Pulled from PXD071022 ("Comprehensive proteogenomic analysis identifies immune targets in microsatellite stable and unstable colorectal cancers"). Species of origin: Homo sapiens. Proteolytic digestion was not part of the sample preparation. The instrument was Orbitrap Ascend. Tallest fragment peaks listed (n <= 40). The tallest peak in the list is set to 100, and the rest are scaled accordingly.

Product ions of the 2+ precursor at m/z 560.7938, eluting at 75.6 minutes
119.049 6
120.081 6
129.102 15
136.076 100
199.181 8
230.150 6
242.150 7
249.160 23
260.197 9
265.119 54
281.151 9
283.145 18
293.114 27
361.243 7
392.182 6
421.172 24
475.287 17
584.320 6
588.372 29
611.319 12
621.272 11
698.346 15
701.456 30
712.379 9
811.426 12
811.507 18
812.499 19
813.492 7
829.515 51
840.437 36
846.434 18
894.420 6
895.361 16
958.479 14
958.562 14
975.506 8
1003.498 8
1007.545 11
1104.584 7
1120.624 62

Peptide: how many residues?
9 residues.

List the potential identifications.
YLGHLQQYV
Probability: 99%

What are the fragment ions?
136.076: imm. Y | 840.437: b7 | 249.160: a2 | 712.379: b6 | 281.151: y2 | 975.506: a8 | 1003.498: b8 | 584.320: b5 | 392.182: y3-NH3
Another precursor seems to contribute: YEQILNTKL, charge 2, m/z 561.31; its peaks: 260.197: y2 | 293.114: b2 | 361.243: y3 | 421.172: b3 | 475.287: y4 | 588.372: y5 | 701.456: y6 | 829.515: y7 | 958.562: y8